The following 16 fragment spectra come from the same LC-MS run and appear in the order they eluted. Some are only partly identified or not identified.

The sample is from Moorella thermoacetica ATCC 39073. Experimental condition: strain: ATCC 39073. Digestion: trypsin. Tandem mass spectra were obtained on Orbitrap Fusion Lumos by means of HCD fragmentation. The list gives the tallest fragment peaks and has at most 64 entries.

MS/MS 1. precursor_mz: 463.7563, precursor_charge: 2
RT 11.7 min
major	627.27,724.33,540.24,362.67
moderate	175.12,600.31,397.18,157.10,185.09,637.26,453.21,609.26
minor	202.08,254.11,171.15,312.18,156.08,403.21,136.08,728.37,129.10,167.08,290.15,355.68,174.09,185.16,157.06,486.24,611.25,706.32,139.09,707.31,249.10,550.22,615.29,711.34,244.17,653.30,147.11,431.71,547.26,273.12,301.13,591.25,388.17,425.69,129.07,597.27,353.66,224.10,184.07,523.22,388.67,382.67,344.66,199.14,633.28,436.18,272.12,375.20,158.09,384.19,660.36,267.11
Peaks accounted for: 175.12 y1 +R; 375.20 y3 +AE; 600.31 y5 +PQ; 728.37 y6 +Q; 199.14 b2 +VV; 158.09 y1-NH3; 711.34 y6-NH3; 355.68 y6-H2O^2+; 171.15 a2
Putative peptide: VVQPQAER [50%]

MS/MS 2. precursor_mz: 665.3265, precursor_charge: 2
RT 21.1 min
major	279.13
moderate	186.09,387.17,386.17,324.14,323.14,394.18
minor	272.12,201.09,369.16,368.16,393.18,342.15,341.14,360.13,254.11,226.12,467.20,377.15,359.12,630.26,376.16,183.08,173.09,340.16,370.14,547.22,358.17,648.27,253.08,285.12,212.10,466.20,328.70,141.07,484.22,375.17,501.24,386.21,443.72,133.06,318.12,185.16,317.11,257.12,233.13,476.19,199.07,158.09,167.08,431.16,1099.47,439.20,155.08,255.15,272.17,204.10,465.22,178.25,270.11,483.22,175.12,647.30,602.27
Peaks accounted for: 175.12 y1 +R; 272.17 y2 +P; 328.70 y5^2+ +REV; 386.21 y6^2+ +D; 443.72 y7^2+ +D; 501.24 y8^2+ +D; 158.09 y1-NH3; 255.15 y2-NH3; 1099.47 y9-NH3; 185.16 a2
Putative peptide: LVDDDDREVPR with an M+1 precursor [85%]
Calculated mass: 1327.6368 Da; Bonds covered: 6 of 10; Order not shown by the fragments: L1-D3, R7-V9

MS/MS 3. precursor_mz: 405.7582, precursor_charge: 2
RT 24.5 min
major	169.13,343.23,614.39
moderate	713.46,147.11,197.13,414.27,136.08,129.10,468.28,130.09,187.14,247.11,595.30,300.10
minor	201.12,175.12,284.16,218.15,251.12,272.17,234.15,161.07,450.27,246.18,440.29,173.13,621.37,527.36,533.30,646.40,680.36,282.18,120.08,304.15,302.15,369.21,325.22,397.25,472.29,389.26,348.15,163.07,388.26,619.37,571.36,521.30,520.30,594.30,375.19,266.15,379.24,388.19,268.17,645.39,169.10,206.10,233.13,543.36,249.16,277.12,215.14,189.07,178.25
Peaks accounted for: 147.11 y1 +K; 246.18 y2 +V; 343.23 y3 +P; 414.27 y4 +A; 527.36 y5 +L; 614.39 y6 +S; 713.46 y7 +V; 197.13 b2 +PV; 284.16 b3 +S; 397.25 b4 +L; 468.28 b5 +A; 129.10 y1-H2O; 130.09 y1-NH3; 325.22 y3-H2O; 266.15 b3-H2O; 379.24 b4-H2O; 450.27 b5-H2O; 646.40 b7-H2O; 169.13 a2; 440.29 a5; 173.13 internal-SL-CO; 201.12 internal-SL; 268.17 internal-APV; 282.18 internal-LAP; 369.21 internal-SLAP
Putative peptide: PVSLAPVK [99%]
Calculated mass: 809.5011 Da; Bonds covered: 7 of 7; Order not shown by the fragments: none

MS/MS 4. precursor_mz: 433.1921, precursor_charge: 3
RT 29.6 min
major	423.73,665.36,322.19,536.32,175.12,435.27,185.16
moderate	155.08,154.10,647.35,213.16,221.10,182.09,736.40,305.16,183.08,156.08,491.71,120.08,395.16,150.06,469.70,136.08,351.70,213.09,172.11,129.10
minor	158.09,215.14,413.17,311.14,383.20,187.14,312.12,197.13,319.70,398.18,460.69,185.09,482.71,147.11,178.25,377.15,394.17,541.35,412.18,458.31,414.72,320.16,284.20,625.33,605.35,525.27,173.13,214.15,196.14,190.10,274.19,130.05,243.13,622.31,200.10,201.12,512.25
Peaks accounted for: 175.12 y1 +R; 274.19 y2 +V; 491.71 y8^2+; 201.12 b2 +VT; 158.09 y1-NH3; 482.71 y8-H2O^2+; 173.13 a2
Putative peptide: VTDPDTEVEVR + a calcium ion in place of two protons (+37.947 Da) (site open) [35%]

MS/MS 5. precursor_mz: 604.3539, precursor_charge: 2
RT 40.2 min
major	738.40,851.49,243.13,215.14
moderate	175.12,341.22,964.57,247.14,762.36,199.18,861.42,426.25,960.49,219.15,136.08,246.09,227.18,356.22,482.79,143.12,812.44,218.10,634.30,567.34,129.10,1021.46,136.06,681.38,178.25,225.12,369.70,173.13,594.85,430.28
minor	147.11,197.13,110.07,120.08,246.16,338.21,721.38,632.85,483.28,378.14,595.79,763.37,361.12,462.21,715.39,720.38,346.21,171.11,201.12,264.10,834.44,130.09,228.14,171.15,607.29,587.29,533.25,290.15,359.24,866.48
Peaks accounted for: 175.12 y1 +R; 246.16 y2 +A; 359.24 y3 +L; 430.28 y4 +A; 567.34 y5 +H; 681.38 y6 +N; 738.40 y7 +G; 369.70 y7^2+; 851.49 y8 +I; 426.25 y8^2+; 964.57 y9 +L; 482.79 y9^2+; 243.13 b2 +EL; 356.22 b3 +L; 721.38 y7-NH3; 225.12 b2-H2O; 338.21 b3-H2O; 215.14 a2; 594.85 p-H2O^2+; 143.12 internal-IG-CO; 171.11 internal-IG; 199.18 internal-LL-CO; 227.18 internal-LL; 110.07 immonium H
Putative peptide: ELLIGNHALAR with an M+1 precursor [99%]
Calculated mass: 1205.6881 Da; Bonds covered: 9 of 10; Order not shown by the fragments: E1-L2

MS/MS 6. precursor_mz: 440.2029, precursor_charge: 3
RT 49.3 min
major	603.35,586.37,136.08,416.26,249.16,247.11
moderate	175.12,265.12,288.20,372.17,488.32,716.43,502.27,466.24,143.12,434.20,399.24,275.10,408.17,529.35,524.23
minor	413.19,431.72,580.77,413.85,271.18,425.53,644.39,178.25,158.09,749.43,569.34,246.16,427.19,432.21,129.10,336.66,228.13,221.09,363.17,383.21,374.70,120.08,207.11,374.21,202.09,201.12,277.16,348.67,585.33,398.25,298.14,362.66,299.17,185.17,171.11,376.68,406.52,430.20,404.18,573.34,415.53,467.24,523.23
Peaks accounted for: 175.12 y1 +R; 246.16 y2 +A; 466.24 y4 +GY; 524.23 y9^2+; 580.77 y10^2+ +L; 158.09 y1-NH3; 434.20 p-H2O^3+; 136.08 immonium Y
Putative peptide: GTLVEVSEGYAR with a calcium ion in place of two protons (+37.947 Da) (unlocalised) [45%]

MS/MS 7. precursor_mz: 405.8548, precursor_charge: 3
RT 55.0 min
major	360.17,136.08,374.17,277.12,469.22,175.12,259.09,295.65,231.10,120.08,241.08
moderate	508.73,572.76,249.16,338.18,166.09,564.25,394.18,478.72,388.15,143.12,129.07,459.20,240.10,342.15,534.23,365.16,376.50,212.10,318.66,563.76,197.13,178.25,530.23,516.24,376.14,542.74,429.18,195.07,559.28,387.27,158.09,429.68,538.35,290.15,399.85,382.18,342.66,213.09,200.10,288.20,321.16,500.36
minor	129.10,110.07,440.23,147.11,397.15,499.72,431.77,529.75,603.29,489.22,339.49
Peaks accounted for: 175.12 y1 +R; 338.18 y2 +Y; 469.22 y3 +M; 459.20 y7^2+; 508.73 y8^2+ +V; 339.49 y8^3+; 572.76 y9^2+ +Q; 382.18 y9^3+; 200.10 b2 +AQ; 158.09 y1-NH3; 321.16 y2-NH3; 499.72 y8-H2O^2+; 563.76 y9-H2O^2+; 564.25 y9-NH3^2+; 399.85 p-H2O^3+; 136.08 immonium Y
Putative peptide: AQVPLAEMYR with a calcium ion in place of two protons (+37.947 Da); the site is not settled [90%]

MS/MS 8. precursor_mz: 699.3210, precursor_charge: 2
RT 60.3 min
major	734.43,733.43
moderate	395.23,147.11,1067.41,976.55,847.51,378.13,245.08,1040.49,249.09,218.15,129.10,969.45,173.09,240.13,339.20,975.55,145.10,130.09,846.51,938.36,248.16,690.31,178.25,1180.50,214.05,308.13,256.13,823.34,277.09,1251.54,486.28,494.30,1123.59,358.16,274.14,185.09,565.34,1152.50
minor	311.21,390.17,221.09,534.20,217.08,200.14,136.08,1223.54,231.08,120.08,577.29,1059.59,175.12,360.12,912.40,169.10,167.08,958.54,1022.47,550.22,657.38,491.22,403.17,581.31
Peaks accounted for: 147.11 y1 +K; 218.15 y2 +A; 969.45 y9; 1040.49 y10 +A; 577.29 y11^2+ +I; 245.08 b2 +DE; 358.16 b3 +I; 823.34 b8; 938.36 b9 +D; 1067.41 b10 +E; 1180.50 b11 +I; 1251.54 b12 +A; 129.10 y1-H2O; 130.09 y1-NH3; 200.14 y2-H2O; 1022.47 y10-H2O; 217.08 a2; 1152.50 a11; 1223.54 a12; 690.31 p-H2O^2+
Putative peptide: DEIAGLSDDEIAK with a sodium ion in place of a proton (+21.982 Da); the site is not settled [90%]

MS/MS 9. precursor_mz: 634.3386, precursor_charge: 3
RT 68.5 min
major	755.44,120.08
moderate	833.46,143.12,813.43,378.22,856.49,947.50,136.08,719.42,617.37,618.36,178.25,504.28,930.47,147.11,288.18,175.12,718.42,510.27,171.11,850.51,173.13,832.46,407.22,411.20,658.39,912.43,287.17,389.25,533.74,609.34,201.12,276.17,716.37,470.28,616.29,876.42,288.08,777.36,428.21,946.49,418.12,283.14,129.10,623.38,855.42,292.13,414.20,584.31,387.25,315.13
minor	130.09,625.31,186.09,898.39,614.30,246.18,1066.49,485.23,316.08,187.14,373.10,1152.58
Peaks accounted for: 147.11 y1 +K; 246.18 y2 +V; 173.13 y3^2+ +V; 658.39 y6 +GQQ; 755.44 y7 +P; 378.22 y7^2+; 856.49 y8 +T; 171.11 b2 +AV; 485.23 b5 +GQE; 584.31 b6 +V; 129.10 y1-H2O; 130.09 y1-NH3; 912.43 b9-H2O; 143.12 a2; 283.14 internal-PGQ; 315.13 internal-GQE; 411.20 internal-PGQQ; 414.20 internal-VGQE; 510.27 internal-PGQQV; 609.34 internal-PGQQVV
Putative peptide: AVGQEVMQSLTPGQQVVK with an M+2 precursor [98%]
Calculated mass: 1897.9931 Da; Bonds covered: 9 of 17; Order not shown by the fragments: A1-V2, G3-E5, M7-L10, G13-Q15

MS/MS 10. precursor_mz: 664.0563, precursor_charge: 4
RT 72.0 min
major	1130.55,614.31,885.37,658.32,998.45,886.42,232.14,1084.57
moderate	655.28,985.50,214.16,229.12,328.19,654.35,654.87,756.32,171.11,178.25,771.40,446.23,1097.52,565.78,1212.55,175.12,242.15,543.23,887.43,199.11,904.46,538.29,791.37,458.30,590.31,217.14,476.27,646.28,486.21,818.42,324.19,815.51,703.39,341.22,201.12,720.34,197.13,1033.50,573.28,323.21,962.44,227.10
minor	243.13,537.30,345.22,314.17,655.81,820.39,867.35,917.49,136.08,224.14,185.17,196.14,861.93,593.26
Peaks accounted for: 820.39 y7
Putative peptide: VGDGTNWSDIHTFTTEASNTHSFK with an M+1 precursor [40%]

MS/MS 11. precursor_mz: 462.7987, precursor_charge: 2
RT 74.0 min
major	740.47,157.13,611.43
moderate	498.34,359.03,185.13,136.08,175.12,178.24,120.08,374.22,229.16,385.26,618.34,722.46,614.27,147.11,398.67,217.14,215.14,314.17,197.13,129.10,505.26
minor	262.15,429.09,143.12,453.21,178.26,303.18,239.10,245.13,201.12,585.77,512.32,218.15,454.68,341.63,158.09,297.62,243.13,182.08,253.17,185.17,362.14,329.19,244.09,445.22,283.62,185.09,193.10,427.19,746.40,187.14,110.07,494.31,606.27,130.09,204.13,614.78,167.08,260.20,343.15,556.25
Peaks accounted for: 229.16 y2 +PL; 385.26 y3 +R; 498.34 y4 +L; 611.43 y5 +I; 740.47 y6 +E; 185.13 b2 +AL; 314.17 b3 +E; 722.46 y6-H2O; 157.13 a2; 215.14 internal-LE-CO; 243.13 internal-LE; 512.32 internal-EILR
Putative peptide: ALEILRPL [99%]
Calculated mass: 923.5804 Da; Bonds covered: 5 of 7; Order not shown by the fragments: A1-L2, P7-L8

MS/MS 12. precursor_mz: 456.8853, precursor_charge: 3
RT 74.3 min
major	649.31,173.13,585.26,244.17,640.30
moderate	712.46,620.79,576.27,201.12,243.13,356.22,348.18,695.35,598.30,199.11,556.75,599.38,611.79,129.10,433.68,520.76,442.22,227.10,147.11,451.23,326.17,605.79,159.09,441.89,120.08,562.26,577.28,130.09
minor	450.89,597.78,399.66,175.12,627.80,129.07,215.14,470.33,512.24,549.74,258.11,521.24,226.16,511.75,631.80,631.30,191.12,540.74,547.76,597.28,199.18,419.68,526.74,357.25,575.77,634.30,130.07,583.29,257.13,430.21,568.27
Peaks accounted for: none
Putative peptide: none found

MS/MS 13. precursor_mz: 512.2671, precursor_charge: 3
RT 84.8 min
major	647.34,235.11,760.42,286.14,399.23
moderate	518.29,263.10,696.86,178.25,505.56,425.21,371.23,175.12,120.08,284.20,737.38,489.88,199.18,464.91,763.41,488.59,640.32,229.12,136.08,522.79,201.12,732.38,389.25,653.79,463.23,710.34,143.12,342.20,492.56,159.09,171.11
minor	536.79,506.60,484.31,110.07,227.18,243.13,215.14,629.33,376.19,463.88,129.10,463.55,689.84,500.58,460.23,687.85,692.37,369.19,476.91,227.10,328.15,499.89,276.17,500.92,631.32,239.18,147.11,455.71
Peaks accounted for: 175.12 y1 +R; 640.32 y13^2+; 696.86 y14^2+ +L; 464.91 y14^3+; 732.38 y15^2+ +A; 488.59 y15^3+; 631.32 y13-H2O^2+; 687.85 y14-H2O^2+
Putative peptide: AALGLLVLGPEGSSGR with a calcium ion in place of two protons (+37.947 Da); the site is not settled [35%]

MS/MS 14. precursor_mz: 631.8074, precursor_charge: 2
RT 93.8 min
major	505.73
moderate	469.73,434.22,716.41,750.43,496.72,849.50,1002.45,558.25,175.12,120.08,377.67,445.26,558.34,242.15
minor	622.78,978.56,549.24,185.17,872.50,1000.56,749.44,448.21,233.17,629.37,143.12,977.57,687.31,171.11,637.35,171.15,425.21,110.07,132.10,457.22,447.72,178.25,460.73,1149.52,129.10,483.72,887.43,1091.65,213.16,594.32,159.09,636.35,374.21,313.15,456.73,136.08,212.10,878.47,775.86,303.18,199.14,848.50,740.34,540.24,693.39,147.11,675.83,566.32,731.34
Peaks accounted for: 175.12 y1 +R; 425.21 y3 +SY; 540.24 y4 +D; 687.31 y5 +F; 887.43 y7 +SI; 1002.45 y8 +D; 1149.52 y9 +F; 233.17 a2; 120.08 immonium F; 136.08 immonium Y
Putative peptide: IFDSIFDSYR [90%]
Calculated mass: 1261.5979 Da; Bonds covered: 7 of 9; Order not shown by the fragments: S4-I5, S8-Y9

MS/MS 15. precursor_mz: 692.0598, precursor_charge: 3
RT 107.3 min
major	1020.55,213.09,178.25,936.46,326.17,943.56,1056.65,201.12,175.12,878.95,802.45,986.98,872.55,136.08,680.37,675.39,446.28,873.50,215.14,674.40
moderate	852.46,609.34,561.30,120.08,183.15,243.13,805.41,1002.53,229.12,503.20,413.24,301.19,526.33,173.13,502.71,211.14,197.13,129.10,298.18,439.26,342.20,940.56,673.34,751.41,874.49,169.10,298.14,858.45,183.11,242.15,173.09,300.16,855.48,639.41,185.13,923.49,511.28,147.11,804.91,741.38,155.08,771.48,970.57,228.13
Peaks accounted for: 175.12 y1 +R; 609.34 y5; 680.37 y6 +A; 751.41 y7 +A; 852.46 y8 +T; 1020.55 y10 +PA; 229.12 b2 +LD; 342.20 b3 +L; 413.24 b4 +A; 526.33 b5 +L; 639.41 b6 +I; 201.12 a2; 242.15 internal-AAV; 300.16 internal-DLA; 326.17 internal-EVP; 136.08 immonium Y
Putative peptide: LDLALIVSEVPATAAAVYTR with an M+1 precursor [99%]
Calculated mass: 2072.1518 Da; Bonds covered: 11 of 19; Order not shown by the fragments: L1-D2, V7-V10, P11-A12, A16-T19

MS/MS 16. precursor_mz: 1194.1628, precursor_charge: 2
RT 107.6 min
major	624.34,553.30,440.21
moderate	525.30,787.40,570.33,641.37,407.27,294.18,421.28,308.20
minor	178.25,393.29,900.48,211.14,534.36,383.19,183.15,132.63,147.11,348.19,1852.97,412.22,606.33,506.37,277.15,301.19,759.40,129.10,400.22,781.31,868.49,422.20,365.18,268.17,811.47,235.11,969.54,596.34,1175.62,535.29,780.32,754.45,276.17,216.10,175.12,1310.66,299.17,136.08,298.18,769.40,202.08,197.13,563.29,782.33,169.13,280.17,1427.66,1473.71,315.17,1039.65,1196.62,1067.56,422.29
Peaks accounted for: 147.11 y1 +K; 294.18 y2 +F; 1067.56 y10; 1852.97 y18; 211.14 b2 +LP; 308.20 b3 +P; 421.28 b4 +I; 534.36 b5 +I; 129.10 y1-H2O; 276.17 y2-H2O; 277.15 y2-NH3; 183.15 a2; 393.29 a4; 506.37 a5; 136.08 immonium Y
Putative peptide: LPPIIPAVLYNGAGSWTAALSFK with an M+1 precursor [50%]; or LPPIIPAVLYN[Deamidated]GAGSWTAALSFK [20%]
A deamidated peptide is hard to tell from a heavier isotope of the unmodified one.